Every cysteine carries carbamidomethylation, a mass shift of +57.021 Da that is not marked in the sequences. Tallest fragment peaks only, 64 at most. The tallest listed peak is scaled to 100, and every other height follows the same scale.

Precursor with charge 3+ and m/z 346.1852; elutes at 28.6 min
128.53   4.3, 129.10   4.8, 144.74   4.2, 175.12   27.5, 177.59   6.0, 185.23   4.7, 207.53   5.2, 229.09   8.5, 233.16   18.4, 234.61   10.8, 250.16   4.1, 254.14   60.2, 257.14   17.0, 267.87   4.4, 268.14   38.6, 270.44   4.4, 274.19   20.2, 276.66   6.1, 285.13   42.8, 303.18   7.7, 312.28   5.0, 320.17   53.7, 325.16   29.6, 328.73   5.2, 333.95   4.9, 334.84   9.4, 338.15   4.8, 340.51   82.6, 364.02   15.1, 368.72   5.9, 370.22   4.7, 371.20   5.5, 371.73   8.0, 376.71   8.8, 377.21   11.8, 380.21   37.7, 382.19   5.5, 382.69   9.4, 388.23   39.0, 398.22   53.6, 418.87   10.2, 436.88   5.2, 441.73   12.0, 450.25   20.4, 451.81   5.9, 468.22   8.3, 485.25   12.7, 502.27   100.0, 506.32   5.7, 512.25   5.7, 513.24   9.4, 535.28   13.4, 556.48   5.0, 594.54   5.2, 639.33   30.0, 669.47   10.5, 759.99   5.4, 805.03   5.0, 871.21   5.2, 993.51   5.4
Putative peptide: HFIHNNVR
Probability: 0.99
Chemical formula: C46H69N17O11
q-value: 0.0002
From protein: Serine/threonine-protein phosphatase 2B catalytic subunit (ppb1, Q12705)
Residues: 276-283
Precursor neutral mass: 1035.534 Da
Ions assigned: 175.12 y_1, 274.19 y_2, 388.23 y_3, 502.27 y_4, 639.33 y_5, 320.17 y_5^2, 376.71 y_6^2, 450.25 y_7^2, 285.13 b_2, 398.22 b_3, 535.28 b_4, 268.14 b_4^2, 325.16 b_5^2, 382.19 b_6^2, 371.20 y_3-NH3, 485.25 y_4-NH3, 441.73 y_7-NH3^2, 380.21 b_3-H2O, 257.14 a_2, 370.22 a_3, 340.51 p-NH3^3, 229.09 NN internal

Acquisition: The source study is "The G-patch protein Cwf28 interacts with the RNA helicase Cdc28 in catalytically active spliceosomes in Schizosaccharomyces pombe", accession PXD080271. Biological source: Schizosaccharomyces pombe. Enzymatic digestion was performed using trypsin. Acquired on LTQ Orbitrap Elite with HCD.